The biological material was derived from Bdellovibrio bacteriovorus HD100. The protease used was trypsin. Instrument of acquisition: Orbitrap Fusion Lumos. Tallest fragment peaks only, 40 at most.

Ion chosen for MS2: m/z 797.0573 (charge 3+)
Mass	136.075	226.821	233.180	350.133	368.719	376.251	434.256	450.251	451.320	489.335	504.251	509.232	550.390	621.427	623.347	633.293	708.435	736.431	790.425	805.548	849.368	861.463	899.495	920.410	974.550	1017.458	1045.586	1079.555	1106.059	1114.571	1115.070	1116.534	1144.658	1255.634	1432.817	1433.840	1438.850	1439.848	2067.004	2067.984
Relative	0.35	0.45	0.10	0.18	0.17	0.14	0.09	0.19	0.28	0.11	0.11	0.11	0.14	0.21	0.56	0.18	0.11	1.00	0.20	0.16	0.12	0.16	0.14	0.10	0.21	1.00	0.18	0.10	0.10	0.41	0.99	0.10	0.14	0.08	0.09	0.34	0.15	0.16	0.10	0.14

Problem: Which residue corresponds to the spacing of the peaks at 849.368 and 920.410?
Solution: The gap amounts to 71.042; the matching residue is alanine (A) at residue mass 71.037.

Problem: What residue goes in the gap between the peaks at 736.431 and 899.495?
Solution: For a gap of 163.064, the match is tyrosine (Y), with residue mass 163.063.

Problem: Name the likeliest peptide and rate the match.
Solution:
1) (+304.21)-GFNIYADSTVPATDESQNR | 0.99

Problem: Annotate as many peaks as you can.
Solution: y4+ at 504.251 | y5+ at 633.293 | y7+ at 849.368 | y8+ at 920.410 | y9+ at 1017.458 | y9++ at 509.232 | y10+ at 1116.534 | b3+ at 623.347 | b4+ at 736.431 | b5+ at 899.495 | b9-H2O+ at 1255.634 | a4+ at 708.435 | internal YAD at 350.133 | Imm-Y at 136.075
Likely co-fragmented peptide: (+304.21)-ALGEDAIAVK(+304.21) [z=2] - y1+ at 451.320 | b2+ at 489.335 | y2+ at 550.390 | y3+ at 621.427 | b5+ at 790.425 | y5+ at 805.548 | b6+ at 861.463 | b7+ at 974.550 | b8+ at 1045.586 | b9+ at 1144.658